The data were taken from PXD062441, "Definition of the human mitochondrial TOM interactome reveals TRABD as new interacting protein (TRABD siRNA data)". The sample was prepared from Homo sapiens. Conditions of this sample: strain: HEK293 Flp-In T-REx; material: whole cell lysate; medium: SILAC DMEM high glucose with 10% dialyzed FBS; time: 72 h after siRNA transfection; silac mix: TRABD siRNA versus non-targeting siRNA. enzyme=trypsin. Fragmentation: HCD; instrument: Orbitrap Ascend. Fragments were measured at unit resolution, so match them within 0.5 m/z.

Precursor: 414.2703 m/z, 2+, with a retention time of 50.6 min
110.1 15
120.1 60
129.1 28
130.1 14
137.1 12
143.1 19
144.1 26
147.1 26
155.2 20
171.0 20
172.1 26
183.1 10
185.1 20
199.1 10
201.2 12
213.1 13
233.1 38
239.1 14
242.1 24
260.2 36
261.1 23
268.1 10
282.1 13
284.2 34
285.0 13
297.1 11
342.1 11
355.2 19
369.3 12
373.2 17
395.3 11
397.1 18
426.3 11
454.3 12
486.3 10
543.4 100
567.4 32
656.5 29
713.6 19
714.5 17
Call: [Carbamidomethyl]-GGLGLILK
Certainty: likely, 80%
Annotation:
y(1)	147.1
y(2)	260.2
y(3)	373.2
y(4)	486.3
y(5)	543.4
y(6)	656.5
y(7)	713.6
b(2)	172.1
b(4)	342.1
y(1)-H2O	129.1
y(2)-H2O	242.1
y(3)-H2O	355.2
a(2)	144.1